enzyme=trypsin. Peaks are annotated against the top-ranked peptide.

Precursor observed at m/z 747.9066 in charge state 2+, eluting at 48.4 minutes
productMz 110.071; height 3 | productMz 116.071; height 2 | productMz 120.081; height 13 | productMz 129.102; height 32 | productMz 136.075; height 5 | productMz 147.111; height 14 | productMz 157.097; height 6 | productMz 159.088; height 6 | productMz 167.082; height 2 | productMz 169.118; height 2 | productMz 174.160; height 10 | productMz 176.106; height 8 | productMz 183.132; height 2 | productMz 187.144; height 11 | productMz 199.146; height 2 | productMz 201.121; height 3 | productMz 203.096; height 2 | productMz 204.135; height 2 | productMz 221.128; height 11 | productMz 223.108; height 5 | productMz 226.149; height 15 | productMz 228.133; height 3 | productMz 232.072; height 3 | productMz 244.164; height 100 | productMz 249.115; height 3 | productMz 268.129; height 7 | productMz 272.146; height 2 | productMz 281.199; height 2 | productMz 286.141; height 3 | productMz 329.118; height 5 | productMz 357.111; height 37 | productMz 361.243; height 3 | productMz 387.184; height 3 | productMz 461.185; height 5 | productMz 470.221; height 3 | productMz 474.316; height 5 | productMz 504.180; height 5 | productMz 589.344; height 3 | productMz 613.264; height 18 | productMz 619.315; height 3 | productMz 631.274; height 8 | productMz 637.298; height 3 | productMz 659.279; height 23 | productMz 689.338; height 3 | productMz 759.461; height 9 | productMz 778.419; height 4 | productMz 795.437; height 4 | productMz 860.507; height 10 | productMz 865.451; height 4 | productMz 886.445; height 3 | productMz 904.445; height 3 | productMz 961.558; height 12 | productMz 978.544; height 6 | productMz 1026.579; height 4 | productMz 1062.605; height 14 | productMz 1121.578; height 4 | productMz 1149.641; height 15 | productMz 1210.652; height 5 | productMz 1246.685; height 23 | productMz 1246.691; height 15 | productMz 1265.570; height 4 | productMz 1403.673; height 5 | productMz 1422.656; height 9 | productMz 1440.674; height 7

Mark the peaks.
147.111: y1, 361.243: y3, 759.461: y7, 860.507: y8, 961.558: y9, 1062.605: y10, 1149.641: y11, 1246.691: y12, 129.102: y1-18, 221.128: a2, 268.129: int TPS-18, 286.141: int TPS, 387.184: int TPST, 120.081: imm(F)

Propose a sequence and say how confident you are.
FTPSTTTVADILTK
Reliability: 99%
Alternatives: none